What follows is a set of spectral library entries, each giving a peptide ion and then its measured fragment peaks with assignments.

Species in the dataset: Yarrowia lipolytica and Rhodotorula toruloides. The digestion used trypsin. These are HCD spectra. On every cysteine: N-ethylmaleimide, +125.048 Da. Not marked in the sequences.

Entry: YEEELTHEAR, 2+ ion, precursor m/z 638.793
110.070	11	imm H
136.074	89	imm Y
145.096	5	?
175.118	14	y1
178.323	9	?
239.114	5	TH internal
241.081	9	EE-H2O internal
246.154	27	y2
259.091	13	EE internal
265.117	76	a2
293.112	69	b2
297.190	7	?
307.155	6	y5 2+
375.196	21	y3
422.156	18	b3
428.216	7	y7 2+
483.734	24	y8-H2O 2+
492.739	35	y8 2+
508.293	18	?
512.256	39	y4
526.303	7	?
537.755	9	?
539.251	5	?
548.253	14	y9-H2O 2+
551.196	19	b4
557.259	25	y9 2+
593.381	6	?
611.394	16	?
613.303	79	y5
620.780	11	?
621.378	26	?
629.792	21	precursor-H2O 2+
630.286	14	?
726.387	51	y6
855.428	42	y7
966.461	11	y8-H2O
984.470	100	y8
1031.436	6	b8
1095.507	6	y9-H2O
1113.513	20	y9
Reliability: 99%